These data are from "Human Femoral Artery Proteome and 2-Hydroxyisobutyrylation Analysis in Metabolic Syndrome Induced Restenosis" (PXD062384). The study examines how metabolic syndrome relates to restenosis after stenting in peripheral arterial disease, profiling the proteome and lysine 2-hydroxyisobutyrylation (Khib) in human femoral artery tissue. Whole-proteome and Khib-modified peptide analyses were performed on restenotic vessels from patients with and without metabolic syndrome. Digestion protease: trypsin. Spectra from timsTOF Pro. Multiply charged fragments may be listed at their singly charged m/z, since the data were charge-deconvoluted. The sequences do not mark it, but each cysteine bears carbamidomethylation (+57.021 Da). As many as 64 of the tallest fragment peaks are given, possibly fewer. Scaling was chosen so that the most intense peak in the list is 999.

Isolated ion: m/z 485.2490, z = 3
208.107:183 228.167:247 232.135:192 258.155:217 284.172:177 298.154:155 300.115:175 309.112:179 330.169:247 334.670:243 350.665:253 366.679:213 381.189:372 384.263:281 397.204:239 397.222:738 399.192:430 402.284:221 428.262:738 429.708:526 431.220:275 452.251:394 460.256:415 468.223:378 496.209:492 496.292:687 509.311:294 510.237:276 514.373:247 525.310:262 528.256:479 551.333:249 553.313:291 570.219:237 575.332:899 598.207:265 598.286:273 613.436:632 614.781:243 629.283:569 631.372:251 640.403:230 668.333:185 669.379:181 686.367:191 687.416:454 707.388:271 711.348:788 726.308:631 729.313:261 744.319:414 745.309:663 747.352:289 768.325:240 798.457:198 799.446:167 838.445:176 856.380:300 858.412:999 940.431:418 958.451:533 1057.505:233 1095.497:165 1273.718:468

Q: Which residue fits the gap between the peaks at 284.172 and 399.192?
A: The spacing comes out at 115.020. That corresponds to aspartate (D), residue mass 115.027.

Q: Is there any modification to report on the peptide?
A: No, there is none to report.

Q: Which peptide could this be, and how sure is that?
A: PIWVTLDTEDHK (firm)

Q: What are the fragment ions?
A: y2 at 284.172, y3-H2O at 381.189, b3 at 397.222, y3 at 399.192, b4 at 496.292, y4-H2O at 510.237, y5 at 629.283, y6-H2O at 726.308, y6 at 744.319, y8-H2O at 940.431, y8 at 958.451, y9 at 1057.505

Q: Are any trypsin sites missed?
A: It has none.

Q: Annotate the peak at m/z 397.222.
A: The peak at m/z 397.222 is b3: the first 3 residues (PIW), charge 1+.

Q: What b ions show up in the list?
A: b3 and b4.

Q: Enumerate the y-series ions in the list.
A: y2, y3, y5, y6, y8 and y9.